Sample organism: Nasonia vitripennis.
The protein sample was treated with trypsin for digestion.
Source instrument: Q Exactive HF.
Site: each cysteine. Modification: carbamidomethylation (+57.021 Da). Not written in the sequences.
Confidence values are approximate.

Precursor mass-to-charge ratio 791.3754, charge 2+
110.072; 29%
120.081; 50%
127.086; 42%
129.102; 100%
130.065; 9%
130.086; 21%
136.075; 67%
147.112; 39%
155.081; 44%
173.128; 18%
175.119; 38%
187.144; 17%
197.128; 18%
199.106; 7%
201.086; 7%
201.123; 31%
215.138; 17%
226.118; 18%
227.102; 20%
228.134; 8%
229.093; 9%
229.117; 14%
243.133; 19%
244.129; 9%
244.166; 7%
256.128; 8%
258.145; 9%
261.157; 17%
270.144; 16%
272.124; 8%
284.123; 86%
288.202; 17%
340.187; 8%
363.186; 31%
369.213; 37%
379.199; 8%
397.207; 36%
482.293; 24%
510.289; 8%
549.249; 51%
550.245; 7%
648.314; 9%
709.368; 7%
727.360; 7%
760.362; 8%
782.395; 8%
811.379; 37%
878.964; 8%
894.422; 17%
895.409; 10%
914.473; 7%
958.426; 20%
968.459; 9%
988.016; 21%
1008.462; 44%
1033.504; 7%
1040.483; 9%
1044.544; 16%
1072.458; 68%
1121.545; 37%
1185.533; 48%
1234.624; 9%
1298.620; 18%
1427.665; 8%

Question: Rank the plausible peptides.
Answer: GPELLNM(ox)YVGESEK
Confidence: almost certain

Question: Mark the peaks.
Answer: 127.086 (a(2)), 129.102 (y(1)-H2O), 130.086 (y(1)-NH3), 136.075 (imm. Y), 147.112 (y(1)), 155.081 (b(2)), 199.106 (int(PE-CO)), 215.138 (int(EL-CO)), 227.102 (int(PE)), 228.134 (int(LN)), 243.133 (int(EL)), 256.128 (a(3)), 258.145 (y(2)-H2O), 284.123 (b(3)), 340.187 (int(PEL)), 363.186 (y(3)), 369.213 (a(4)), 379.199 (b(4)-H2O), 397.207 (b(4)), 482.293 (a(5)), 510.289 (b(5)), 549.249 (y(5)), 648.314 (y(6)), 811.379 (y(7)), 894.422 (y(8)-CH4SO), 1008.462 (y(9)-CH4SO), 1033.504 (b(9)), 1072.458 (y(9)), 1121.545 (y(10)-CH4SO), 1185.533 (y(10)), 1234.624 (y(11)-CH4SO), 1298.620 (y(11)), 1427.665 (y(12))

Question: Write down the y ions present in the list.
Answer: y1, y3, y5, y6, y7, y9, y10, y11 and y12.

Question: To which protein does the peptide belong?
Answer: AAA+ ATPase domain-containing protein (A0A7M7QEI5), residues 805 to 818; it is shared, with other genes numbering 4.

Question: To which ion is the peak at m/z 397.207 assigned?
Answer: m/z 397.207 corresponds to b(4), i.e. the first 4 residues (GPEL), charge 1+.

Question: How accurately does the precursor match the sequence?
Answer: A theoretical m/z of 791.3769 puts the error at -1.9 ppm.